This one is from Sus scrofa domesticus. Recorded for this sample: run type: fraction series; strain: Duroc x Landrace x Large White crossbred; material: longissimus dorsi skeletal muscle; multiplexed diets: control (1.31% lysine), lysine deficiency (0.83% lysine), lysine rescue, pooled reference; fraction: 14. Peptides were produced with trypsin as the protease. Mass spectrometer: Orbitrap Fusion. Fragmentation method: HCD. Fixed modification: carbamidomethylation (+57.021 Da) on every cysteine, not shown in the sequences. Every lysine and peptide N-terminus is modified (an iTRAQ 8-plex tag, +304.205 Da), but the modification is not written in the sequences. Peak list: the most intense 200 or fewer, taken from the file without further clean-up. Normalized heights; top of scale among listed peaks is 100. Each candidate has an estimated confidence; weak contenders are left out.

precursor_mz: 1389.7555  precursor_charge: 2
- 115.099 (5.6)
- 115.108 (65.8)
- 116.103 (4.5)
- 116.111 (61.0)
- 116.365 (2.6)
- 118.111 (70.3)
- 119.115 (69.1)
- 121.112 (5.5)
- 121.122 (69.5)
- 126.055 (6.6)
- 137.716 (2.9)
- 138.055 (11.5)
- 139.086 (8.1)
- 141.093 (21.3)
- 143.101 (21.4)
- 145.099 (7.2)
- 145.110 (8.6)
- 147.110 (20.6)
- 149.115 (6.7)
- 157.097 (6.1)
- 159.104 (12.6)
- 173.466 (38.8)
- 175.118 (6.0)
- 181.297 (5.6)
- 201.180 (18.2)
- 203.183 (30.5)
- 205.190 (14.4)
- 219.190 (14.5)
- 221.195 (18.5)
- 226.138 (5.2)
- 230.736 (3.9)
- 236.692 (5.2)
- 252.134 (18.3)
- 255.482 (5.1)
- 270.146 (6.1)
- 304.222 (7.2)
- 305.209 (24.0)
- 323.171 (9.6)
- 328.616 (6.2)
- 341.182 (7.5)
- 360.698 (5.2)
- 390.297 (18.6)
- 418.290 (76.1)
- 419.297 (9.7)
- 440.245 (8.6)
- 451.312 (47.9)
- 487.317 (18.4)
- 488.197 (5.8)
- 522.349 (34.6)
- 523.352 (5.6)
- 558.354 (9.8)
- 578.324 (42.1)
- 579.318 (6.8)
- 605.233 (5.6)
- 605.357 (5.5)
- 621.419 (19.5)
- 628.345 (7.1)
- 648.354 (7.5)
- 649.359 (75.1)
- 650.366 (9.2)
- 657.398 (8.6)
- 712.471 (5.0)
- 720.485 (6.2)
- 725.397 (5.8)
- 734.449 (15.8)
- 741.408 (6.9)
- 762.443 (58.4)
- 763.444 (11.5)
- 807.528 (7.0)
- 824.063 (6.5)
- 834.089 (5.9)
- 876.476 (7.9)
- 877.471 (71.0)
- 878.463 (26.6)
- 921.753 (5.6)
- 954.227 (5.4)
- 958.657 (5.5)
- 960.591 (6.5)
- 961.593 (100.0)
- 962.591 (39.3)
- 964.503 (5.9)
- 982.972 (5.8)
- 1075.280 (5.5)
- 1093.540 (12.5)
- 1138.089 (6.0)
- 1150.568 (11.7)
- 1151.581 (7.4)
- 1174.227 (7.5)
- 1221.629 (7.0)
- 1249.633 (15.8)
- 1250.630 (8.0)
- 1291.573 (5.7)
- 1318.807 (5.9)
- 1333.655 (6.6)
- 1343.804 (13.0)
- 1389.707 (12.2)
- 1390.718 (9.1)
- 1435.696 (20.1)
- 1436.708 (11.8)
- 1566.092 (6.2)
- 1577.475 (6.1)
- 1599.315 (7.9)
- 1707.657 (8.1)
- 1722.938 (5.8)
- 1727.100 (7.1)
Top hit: ICAIN(deam)SEGVGEPATIPGSVVAK
Posterior probability: 99%
PTMs: deamidation on N5; Elemental formula: C107[13C]14H204N30[15N]2O39S; Calculated monoisotopic mass: 2777.5095 Da; Error: -4.7 ppm; Explained intensity: 65%; Measured neutral mass: 2777.496 Da; Order not fixed by the main ion series: G10-E11, P12-I15, P16-G17
Ion assignments:
115.108 → reporter
116.103 → reporter
116.111 → reporter
118.111 → reporter
119.115 → reporter
121.112 → reporter
121.122 → reporter
157.097 → internal GV
305.209 → tag ion
341.182 → internal PGSV
390.297 → a(1)
418.290 → b(1)
419.297 → b(1) M+1
440.245 → internal PGSVV
451.312 → y(1)
522.349 → y(2)
523.352 → y(2) M+1
578.324 → b(2)
621.419 → y(3)
649.359 → b(3)
650.366 → b(3) M+1
720.485 → y(4)
734.449 → a(4)
762.443 → b(4)
763.444 → b(4) M+1
807.528 → y(5)
877.471 → b(5)
961.593 → y(7)
962.591 → y(7) M+1
964.503 → b(6)
1093.540 → b(7)
1150.568 → b(8)
1151.581 → b(8) M+1
1221.629 → a(9)
1249.633 → b(9)
1250.630 → b(9) M+1
1343.804 → y(11)
1435.696 → b(11)
1436.708 → b(11) M+1